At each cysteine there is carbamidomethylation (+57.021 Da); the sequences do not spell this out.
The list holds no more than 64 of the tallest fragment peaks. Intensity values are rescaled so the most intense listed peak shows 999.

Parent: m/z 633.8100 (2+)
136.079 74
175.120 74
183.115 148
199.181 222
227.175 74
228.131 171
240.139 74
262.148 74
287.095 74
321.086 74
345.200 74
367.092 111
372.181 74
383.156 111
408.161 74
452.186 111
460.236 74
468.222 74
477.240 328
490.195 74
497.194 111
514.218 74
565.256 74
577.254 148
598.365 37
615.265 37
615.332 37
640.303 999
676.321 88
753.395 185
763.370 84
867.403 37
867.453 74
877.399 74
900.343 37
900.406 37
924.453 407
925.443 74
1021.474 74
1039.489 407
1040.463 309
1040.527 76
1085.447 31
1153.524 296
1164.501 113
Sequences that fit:
#1 LNDGNIYNTSR | 99%
Chemical formula: C52H83N17O20
Theoretical neutral mass: 1265.6000 Da
Matched intensity: 57%
Bond coverage: 8 of 10
Measured neutral mass: 1265.605 Da
Fragment annotation: y1 175.120 | b2 228.131 | y2 262.148 | b4-NH3 383.156 | y4 477.240 | b5-NH3 497.194 | b5 514.218 | y10++ 577.254 | y5 640.303 | y6 753.395 | y8 924.453 | y9-H2O 1021.474 | y9 1039.489 | y10 1153.524

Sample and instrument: The sample derives from Cicer arietinum. Sample details: material: seed; extract: TiO2 phosphopeptide enrichment. Cleavage enzyme: trypsin. Instrument of acquisition: TripleTOF 6600.